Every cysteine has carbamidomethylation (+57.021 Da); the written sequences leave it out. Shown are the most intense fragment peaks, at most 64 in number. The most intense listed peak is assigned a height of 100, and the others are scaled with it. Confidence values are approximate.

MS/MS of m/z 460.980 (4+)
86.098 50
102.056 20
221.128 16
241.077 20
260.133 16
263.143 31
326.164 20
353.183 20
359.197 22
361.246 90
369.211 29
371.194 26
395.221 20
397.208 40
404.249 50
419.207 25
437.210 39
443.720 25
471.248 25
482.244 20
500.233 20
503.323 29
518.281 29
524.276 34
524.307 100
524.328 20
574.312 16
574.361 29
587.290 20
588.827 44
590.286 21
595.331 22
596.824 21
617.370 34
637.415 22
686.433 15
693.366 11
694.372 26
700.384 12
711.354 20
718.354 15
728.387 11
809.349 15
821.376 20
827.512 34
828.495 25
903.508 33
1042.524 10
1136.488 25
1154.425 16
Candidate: YVASEVCEESIAVGTVK (0.90)
Modifications: only the fixed ones
Elemental formula: C79H129N19O29S
Explained intensity: 19%
Bonds covered: 6 of 16
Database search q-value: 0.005
From protein: DNA (cytosine-5)-methyltransferase 3B (DNMT3B, Q9UBC3)
Taxon: Homo sapiens
Order taken from the database: Y1-V2, A3-C7, E9-I11, G14-K17
Interpreted peaks: 86.098 is imm. L/I, 102.056 is imm. E, 263.143 is b2, 404.249 is y4, 503.323 is y5, 574.361 is y6, 809.349 is b7, 903.508 is y9

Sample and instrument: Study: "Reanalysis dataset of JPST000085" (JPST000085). Sample: Homo sapiens. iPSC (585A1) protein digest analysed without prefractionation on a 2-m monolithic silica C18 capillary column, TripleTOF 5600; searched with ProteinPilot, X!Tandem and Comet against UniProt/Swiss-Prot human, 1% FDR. Sample conditions: strain: 585A1 induced pluripotent stem cell line; material: cells. Digestion enzyme: trypsin. What were the spectra measured on? TripleTOF 5600.